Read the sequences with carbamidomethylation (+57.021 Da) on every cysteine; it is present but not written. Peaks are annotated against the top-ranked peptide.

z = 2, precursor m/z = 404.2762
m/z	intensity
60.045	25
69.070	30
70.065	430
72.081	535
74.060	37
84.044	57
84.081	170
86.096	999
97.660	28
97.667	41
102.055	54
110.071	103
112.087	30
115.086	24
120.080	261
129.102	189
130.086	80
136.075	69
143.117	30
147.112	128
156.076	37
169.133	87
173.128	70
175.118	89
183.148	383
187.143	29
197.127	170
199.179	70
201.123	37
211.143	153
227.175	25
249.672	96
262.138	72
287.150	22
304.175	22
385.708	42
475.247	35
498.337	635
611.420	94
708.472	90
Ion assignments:
175.118	y1
498.337	y4
249.672	y4 2+
611.420	y5
708.472	y6
197.127	b2
169.133	a2
183.148	internal PI-CO
199.179	internal LL-CO
211.143	internal PI
227.175	internal LL
70.065	P immonium
72.081	V immonium
86.096	L/I immonium
112.087	R-NH3 immonium
Potential peptides: {"VPIPLLR": "high, 90%"}
Modified residues: none; Calculated mass: 806.5378 Da; Share of listed intensity explained: 70%; Neutral mass: 806.538 Da; Residues whose order the peaks leave open: P4-L6

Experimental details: Recorded for this sample: organism: Homo sapiens; material: dental calculus (archaeological). Proteins were proteolysed with trypsin. For these measurements the instrument was Q Exactive Plus and fragmentation was done by HCD.